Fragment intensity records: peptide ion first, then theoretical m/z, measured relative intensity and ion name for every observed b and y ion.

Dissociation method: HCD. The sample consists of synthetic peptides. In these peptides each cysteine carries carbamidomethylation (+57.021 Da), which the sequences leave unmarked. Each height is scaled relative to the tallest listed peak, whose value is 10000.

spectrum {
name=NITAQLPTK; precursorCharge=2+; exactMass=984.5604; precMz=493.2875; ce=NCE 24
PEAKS
147.113(930) y1
228.134(2441) b2
329.182(349) b3
345.213(930) y3
436.266(233) y8 2+
458.297(233) y4
586.356(465) y5
657.393(1395) y6
758.441(10000) y7
}

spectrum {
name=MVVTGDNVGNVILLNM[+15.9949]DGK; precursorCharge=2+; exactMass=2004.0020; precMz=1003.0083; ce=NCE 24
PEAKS
147.113(300) y1
204.134(1100) y2
231.116(4700) b2
319.161(800) y3
330.185(2300) b3
431.232(1600) b4
466.197(1600) y4
488.254(400) b5
580.240(9600) y5
603.281(1100) b6
693.324(6699) y6
717.324(1801) b7
787.896(300) y15 2+
806.408(9102) y7
816.392(4800) b8
838.420(3301) y16 2+
873.413(400) b9
887.954(2500) y17 2+
919.492(5898) y8
987.456(800) b10
1018.560(1801) y9
1086.525(2800) b11
1132.603(1300) y10
1189.625(10000) y11
1199.609(2100) b12
1288.693(1500) y12
1312.693(1000) b13
1402.736(1500) y13
1425.777(800) b14
1517.763(1000) y14
1539.820(200) b15
1574.784(2300) y15
1675.832(2000) y16
1774.900(400) y17
}

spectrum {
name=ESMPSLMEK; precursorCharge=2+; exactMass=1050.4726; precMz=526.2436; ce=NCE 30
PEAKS
147.113(500) y1
217.082(1100) b2
276.155(600) y2
352.686(5898) y6 2+
407.196(1100) y3
418.206(600) y7 2+
520.280(700) y4
607.312(2100) y5
704.365(10000) y6
835.405(1000) y7
922.437(400) y8
}

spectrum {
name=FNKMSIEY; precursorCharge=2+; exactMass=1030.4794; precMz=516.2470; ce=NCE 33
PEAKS
182.081(10000) y1
262.119(900) b2
311.124(300) y2
390.214(700) b3
521.254(1000) b4
608.286(1700) b5
721.370(1500) b6
770.375(1500) y6
884.418(800) y7
}

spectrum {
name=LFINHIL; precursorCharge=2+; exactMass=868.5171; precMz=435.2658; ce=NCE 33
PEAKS
132.102(900) y1
245.186(1200) y2
261.160(7402) b2
382.245(10000) y3
496.288(6201) y4
609.372(7798) y5
625.346(9800) b5
738.430(600) b6
756.440(5698) y6
}

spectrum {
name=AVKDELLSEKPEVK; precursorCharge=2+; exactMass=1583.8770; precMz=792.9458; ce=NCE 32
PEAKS
147.113(1700) y1
171.113(1000) b2
246.181(3899) y2
299.208(400) b3
375.224(400) y3
414.235(2800) b4
472.277(10000) y4
543.277(2100) b5
557.311(100) b10 2+
586.332(300) y10 2+
600.372(3701) y5
643.846(700) y11 2+
656.361(2500) b6
707.893(8101) y12 2+
719.893(400) b13 2+
729.414(1600) y6
757.427(1000) y13 2+
769.445(2100) b7
816.446(7002) y7
856.477(400) b8
929.530(5801) y8
985.520(700) b9
1042.614(2700) y9
1113.615(900) b10
1171.657(2200) y10
1286.684(4800) y11
1339.710(800) b12
1414.779(1200) y12
1438.779(500) b13
}

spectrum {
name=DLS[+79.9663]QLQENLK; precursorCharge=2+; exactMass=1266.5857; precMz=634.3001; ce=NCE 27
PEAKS
147.113(3701) y1
229.118(3601) b2
260.197(1600) y2
374.240(2600) y3
396.117(1100) b3
503.282(4800) y4
631.341(10000) y5
637.259(600) b5
744.425(7798) y6
872.484(2900) y7
1039.482(5000) y8
}

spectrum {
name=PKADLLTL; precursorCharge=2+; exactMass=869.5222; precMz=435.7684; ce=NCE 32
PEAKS
132.102(7402) y1
206.613(300) b4 2+
226.155(2400) b2
233.150(10000) y2
263.155(600) b5 2+
297.192(1300) b3
319.697(300) b6 2+
370.221(500) b7 2+
412.219(2200) b4
525.303(4600) b5
638.387(6099) b6
739.435(1899) b7
773.477(200) y7
}

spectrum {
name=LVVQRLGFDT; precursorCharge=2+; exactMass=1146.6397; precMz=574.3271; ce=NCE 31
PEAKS
120.066(800) y1
213.160(3201) b2
235.092(700) y2
312.228(200) b3
468.251(200) y8 2+
596.388(500) b5
708.367(1100) y6
766.493(600) b7
836.426(2900) y7
913.562(600) b8
935.495(10000) y8
1028.589(500) b9
1034.563(1200) y9
}

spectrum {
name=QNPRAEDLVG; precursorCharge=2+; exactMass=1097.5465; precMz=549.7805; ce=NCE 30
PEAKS
175.108(3201) y2
243.109(1100) b2
406.188(3201) b7 2+
462.730(2900) b8 2+
512.265(500) b9 2+
532.261(200) y5
696.342(400) b6
811.369(5200) b7
856.452(2700) y8
924.453(10000) b8
}

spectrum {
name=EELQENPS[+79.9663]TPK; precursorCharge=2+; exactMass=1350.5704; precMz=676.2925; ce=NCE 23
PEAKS
244.166(4800) y2
259.092(6401) b2
345.213(1100) y3
372.177(1700) b3
490.708(1000) y8 2+
500.235(1600) b4
512.212(800) y4
547.250(3999) y9 2+
609.264(10000) y5
629.278(2100) b5
723.307(5801) y6
743.321(3601) b6
852.350(5698) y7
980.408(1700) y8
1093.493(2400) y9
}

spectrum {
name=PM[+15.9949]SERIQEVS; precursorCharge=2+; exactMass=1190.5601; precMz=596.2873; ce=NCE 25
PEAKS
106.050(200) y1
205.118(500) y2
245.095(1000) b2
334.161(200) y3
429.711(700) b7 2+
461.170(100) b4
494.232(7202) b8 2+
543.766(10000) b9 2+
617.271(200) b5
730.355(600) b6
731.405(100) y6
858.414(900) b7
947.479(1600) y8
987.456(1400) b8
1094.515(700) y9
}

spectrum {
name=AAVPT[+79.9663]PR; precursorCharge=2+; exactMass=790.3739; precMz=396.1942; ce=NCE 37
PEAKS
143.081(2700) b2
175.119(3201) y1
242.150(300) b3
272.172(10000) y2
275.623(1801) y4 2+
550.238(600) y4
}